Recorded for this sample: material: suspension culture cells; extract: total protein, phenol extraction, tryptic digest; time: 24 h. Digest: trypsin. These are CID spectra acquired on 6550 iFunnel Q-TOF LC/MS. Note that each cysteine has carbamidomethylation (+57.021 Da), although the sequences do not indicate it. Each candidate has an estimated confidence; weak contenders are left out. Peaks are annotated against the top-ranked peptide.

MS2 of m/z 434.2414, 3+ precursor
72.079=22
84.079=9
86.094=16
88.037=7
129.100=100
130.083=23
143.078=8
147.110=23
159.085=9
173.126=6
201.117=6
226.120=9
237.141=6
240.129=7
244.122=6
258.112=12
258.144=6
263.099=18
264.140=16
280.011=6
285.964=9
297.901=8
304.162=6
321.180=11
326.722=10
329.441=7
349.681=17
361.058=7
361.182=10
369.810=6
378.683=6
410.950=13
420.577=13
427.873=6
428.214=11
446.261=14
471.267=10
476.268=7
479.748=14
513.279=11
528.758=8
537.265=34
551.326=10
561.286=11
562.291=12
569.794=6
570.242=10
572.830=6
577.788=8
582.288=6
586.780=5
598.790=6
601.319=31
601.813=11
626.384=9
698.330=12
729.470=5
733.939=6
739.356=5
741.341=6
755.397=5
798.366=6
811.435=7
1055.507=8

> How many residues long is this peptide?
It has 11 residues.

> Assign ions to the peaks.
immonium V at 72.079, immonium L/I at 86.094, y1 at 147.110, y2-H2O at 258.144, y6 2+ at 349.681, b7 2+ at 428.214, y4 at 446.261, y8 2+ at 479.748, b9 2+ at 513.279, y9-NH3 2+ at 528.758, y9 2+ at 537.265, y5 at 561.286, b10 2+ at 577.788, y10 2+ at 601.319, y7 at 811.435, y9-H2O at 1055.507

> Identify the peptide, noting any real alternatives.
VKDFIHDIGEK [90%]

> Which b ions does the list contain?
b7, b9 and b10.

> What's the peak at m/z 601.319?
That peak, m/z 601.319, is y10 2+: the last 10 residues (KDFIHDIGEK), charge 2+.